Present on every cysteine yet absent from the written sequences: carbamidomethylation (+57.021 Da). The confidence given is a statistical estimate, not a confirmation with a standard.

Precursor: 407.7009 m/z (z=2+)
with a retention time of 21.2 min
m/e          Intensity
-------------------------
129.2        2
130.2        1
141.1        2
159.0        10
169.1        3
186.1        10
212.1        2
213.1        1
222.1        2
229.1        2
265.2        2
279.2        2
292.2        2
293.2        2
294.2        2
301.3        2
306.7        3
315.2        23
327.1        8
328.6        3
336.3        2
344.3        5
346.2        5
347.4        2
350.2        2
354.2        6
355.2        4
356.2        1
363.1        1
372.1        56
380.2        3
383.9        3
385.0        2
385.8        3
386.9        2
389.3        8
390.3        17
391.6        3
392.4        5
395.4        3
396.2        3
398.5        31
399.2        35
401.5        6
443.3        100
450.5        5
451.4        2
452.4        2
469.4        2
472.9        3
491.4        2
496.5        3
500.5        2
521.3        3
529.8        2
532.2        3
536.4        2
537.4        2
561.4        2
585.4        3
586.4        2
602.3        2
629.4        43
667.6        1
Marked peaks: 346.2 [y3 +GNR], 443.3 [y4 +P], 629.4 [y5 +W], 315.2 [y5++], 186.1 [b2 +AN], 372.1 [b3 +W], 469.4 [b4 +P], 169.1 [b2-NH3], 354.2 [b3-H2O], 398.5 [precursor-H2O++], 159.0 [W immonium]
Suggested sequence: ANWPGNR [strong, 85%]; alternatively anything else [very weak, 15%]
PTMs: none
Elemental formula: C35H51N13O10
Precursor error: -1.2 ppm
Cleavages seen: 3 of 6
From protein: Uncharacterized protein YmaD (ymaD, O31790)
Protein positions: 10-16
Residues the ladder does not order: A1-N2, G5-R7

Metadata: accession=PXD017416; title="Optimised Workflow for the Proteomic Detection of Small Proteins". The sample was sourced from Bacillus subtilis subsp. subtilis str. 168. Sample details: strain: 168 trp+; material: cells; extract: trypsin digest; method: LTQ Orbitrap Elite, CID. Protein digestion was performed with trypsin. Tandem mass spectra were obtained by CID. MS2 resolution: low (0.5 m/z tolerance).